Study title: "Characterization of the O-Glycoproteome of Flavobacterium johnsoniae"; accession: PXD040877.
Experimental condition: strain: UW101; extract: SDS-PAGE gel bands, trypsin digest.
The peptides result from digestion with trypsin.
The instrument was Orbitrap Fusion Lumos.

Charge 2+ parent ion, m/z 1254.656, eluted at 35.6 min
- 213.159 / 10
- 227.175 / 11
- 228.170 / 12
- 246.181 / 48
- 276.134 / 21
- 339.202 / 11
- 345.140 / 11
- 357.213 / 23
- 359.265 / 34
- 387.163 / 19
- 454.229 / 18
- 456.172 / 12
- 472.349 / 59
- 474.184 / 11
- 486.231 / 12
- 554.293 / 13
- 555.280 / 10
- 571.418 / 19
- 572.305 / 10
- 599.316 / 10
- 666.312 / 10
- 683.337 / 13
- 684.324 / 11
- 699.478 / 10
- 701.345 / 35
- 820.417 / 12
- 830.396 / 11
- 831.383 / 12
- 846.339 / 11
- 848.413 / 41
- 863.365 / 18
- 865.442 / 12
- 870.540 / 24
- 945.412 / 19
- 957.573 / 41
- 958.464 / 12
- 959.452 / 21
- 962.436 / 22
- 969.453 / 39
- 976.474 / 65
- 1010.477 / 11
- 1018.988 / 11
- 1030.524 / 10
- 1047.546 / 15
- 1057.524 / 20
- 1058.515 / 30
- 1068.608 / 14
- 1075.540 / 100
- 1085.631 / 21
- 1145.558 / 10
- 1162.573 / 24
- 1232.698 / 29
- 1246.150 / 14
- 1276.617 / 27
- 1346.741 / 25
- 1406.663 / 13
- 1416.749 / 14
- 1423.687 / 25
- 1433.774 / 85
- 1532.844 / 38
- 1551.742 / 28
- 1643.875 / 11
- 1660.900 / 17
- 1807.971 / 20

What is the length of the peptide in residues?
22 residues.

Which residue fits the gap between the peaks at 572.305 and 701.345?
They sit 129.040 apart, and that matches glutamate (E) (residue mass 129.043).

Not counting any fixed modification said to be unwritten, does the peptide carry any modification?
No modification to report.

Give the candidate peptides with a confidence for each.
KVENTEFQVSNFQSGNQVLIVK (secure)

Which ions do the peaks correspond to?
246.181: y2
359.265: y3
472.349: y4
571.418: y5
699.478: y6
870.540: y8
957.573: y9
1085.631: y10
1232.698: y11
1346.741: y12
1433.774: y13
1532.844: y14
1660.900: y15
1807.971: y16
228.170: b2
357.213: b3
572.305: b5
701.345: b6
848.413: b7
976.474: b8
1075.540: b9
1162.573: b10
1276.617: b11
1423.687: b12
1551.742: b13
969.453: b17++
1018.988: b18++
1068.608: y10-NH3
1416.749: y13-NH3
1643.875: y15-NH3
339.202: b3-H2O
454.229: b4-NH3
554.293: b5-H2O
555.280: b5-NH3
683.337: b6-H2O
684.324: b6-NH3
830.396: b7-H2O
831.383: b7-NH3
958.464: b8-H2O
959.452: b8-NH3
1057.524: b9-H2O
1058.515: b9-NH3
1406.663: b12-NH3
1010.477: b18-NH3++
820.417: a7
1047.546: a9
1246.150: prec-NH3++
213.159: internal VL
227.175: internal LI
276.134: internal FQ
345.140: internal ENT
387.163: internal QSGN
474.184: internal ENTE

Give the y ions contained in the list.
y2, y3, y4, y5, y6, y8, y9, y10, y11, y12, y13, y14, y15 and y16.

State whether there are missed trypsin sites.
1, after K1.

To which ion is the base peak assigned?
The peak at m/z 1075.540 is b9: the first 9 residues (KVENTEFQV), charge 1+.

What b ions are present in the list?
b2, b3, b5, b6, b7, b8, b9, b10, b11, b12, b13, b17 and b18.